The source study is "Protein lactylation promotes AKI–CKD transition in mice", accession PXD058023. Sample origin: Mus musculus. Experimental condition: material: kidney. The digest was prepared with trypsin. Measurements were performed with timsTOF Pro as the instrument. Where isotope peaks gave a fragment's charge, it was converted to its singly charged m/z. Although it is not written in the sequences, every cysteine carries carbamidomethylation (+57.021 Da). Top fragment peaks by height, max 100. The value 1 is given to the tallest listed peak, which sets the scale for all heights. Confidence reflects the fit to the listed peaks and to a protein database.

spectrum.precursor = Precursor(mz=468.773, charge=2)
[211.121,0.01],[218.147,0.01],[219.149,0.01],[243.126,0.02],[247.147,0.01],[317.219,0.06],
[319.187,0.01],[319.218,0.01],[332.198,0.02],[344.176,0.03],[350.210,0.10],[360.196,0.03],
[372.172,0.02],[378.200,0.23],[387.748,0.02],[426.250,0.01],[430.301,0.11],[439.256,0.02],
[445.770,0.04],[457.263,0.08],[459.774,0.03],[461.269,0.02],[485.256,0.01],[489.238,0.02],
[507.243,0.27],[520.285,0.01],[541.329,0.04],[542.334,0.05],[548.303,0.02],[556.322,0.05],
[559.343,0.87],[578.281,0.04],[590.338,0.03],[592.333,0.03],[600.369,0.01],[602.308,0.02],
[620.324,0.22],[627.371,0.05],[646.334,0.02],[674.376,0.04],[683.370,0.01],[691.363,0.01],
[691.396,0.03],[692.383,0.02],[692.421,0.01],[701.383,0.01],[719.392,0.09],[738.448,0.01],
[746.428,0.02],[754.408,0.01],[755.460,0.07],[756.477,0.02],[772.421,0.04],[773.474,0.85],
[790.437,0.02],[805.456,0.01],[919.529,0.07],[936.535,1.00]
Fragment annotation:
y(2) 218.147
y(3) 317.219
y(4) 430.301
y(5) 559.343
y(6) 773.474
b(2) 378.200
b(3) 507.243
b(4) 620.324
b(5) 719.392
b(5)^2 360.196
b(6) 790.437
y(5)-H2O 541.329
y(6)-H2O 755.460
b(3)-H2O 489.238
b(4)-H2O 602.308
b(5)-H2O 701.383
b(6)-H2O 772.421
a(2) 350.210
a(4) 592.333
a(5) 691.396
precursor-H2O^2 459.774
precursor 936.535
internal K[hydroxyisobutyryl]EL-H2O 439.256
internal K[hydroxyisobutyryl]EL 457.263
Proposed peptide: YK[hydroxyisobutyryl]ELVAK
Assignment confidence: 90%
Next best: n/a
Modified residues: hydroxyisobutyrylation on K2
Molecular formula: C44H73N9O13
Matched intensity: 85%
Backbone bonds with an ion: 6 of 6
Protein's organism: Mus musculus
Residues the ladder does not order: none